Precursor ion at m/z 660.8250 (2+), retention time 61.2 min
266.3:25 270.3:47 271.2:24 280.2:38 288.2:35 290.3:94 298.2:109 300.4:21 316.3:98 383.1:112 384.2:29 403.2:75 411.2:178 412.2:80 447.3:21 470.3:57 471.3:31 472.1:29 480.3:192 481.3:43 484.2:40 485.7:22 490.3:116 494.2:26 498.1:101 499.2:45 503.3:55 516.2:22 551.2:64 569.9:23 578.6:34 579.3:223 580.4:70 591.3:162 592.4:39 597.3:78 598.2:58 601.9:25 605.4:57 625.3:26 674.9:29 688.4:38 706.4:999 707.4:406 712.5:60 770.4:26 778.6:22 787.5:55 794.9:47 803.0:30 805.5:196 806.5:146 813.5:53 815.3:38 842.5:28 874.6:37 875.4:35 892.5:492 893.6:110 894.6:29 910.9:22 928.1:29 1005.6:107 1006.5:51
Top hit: EWLSVDTSLDR (almost certain)
Monoisotopic mass: 1319.6357 Da | Precursor error: -0.2 ppm | Matched intensity: 61% | Bonds covered: 7 of 10 | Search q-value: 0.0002 | Order not shown by the fragments: E1-W2, S8-L9, D10-R11
Matched peaks:
y2	290.3
y4	490.3
y5	591.3
y6	706.4
y7	805.5
y8	892.5
y9	1005.6
b2	316.3
y6-H2O	688.4
y7-H2O	787.5
y8-H2O	874.6
b2-H2O	298.2
b3-H2O	411.2
b5-H2O	597.3
b7-H2O	813.5
a2	288.2
y5 13C	592.4
y6 13C	707.4
y8 13C	893.6
y9 13C	1006.5

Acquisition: The sample analysed here came from Sus scrofa domesticus. The study characterises the proteomes of boar epididymal spermatozoa, ejaculated spermatozoa and seminal plasma to identify seminal plasma proteins bound to ejaculated sperm. Pooled samples from several boars were separated by SDS-PAGE into 20 gel bands each, and each band was analysed by nanoLC-MS/MS, in technical triplicate for the sperm samples. Sample conditions: strain: Pietrain; material: epididymal spermatozoa; health: mature fertile; fraction: gel band 15; extract: SDS extraction, SDS-PAGE in-gel tryptic digest. The enzyme used for digestion was trypsin. Peptides were fragmented with CID and the spectra were recorded on LTQ Orbitrap Velos. MS2 resolution: low (0.5 m/z tolerance).